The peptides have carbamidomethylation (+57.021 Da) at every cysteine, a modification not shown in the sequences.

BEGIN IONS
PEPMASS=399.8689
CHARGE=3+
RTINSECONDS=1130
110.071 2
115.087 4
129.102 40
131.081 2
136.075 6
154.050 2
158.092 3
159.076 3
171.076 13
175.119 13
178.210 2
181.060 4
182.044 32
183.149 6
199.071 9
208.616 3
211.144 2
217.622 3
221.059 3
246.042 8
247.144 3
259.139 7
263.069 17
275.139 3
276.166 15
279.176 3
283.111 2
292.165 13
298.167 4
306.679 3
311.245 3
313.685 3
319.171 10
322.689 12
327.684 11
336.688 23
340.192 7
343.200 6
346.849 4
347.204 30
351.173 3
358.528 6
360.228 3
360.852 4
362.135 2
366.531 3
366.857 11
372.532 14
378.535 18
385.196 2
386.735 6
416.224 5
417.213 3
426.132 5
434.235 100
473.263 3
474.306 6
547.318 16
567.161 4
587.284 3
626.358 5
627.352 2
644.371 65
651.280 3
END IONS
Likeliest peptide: DM[Oxidation]YKPLSATR
Match confidence: 0.99
Molecular formula: C51H84N14O17S; Calculated monoisotopic mass: 1196.5860 Da; Share of listed intensity explained: 60%; Backbone bonds with an ion: 8 of 9; Measured neutral mass: 1196.585 Da
Ion assignments:
ion	m/z
y4	434.235
y6	644.371
y3	347.204
parent-CH4SO^3+	378.535
b2	263.069
y5	547.318
y2	276.166
YK internal	292.165
y1	175.119
y6^2+	322.689
b2-CH4SO	199.071
y2-NH3	259.139
Y immonium	136.075
y7^2+	386.735
PL-CO internal	183.149
y4-H2O	416.224
b3	426.132
y6-H2O	626.358
y4-NH3	417.213
b5	651.280
SA internal	159.076
b5-CH4SO	587.284
y4^2+	217.622
y6-H2O^2+	313.685
y1-NH3	158.092
y4-H2O^2+	208.616
y6-H2O isotope	627.352
PL internal	211.144
SA-CO internal	131.081
b3-CH4SO	362.135

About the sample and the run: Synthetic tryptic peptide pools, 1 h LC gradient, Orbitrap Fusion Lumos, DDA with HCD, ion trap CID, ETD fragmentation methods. Recorded for this sample: run type: standard; material: synthetic tryptic peptide pool. The method of fragmentation was HCD. No biological sample was used; the peptides were synthesised.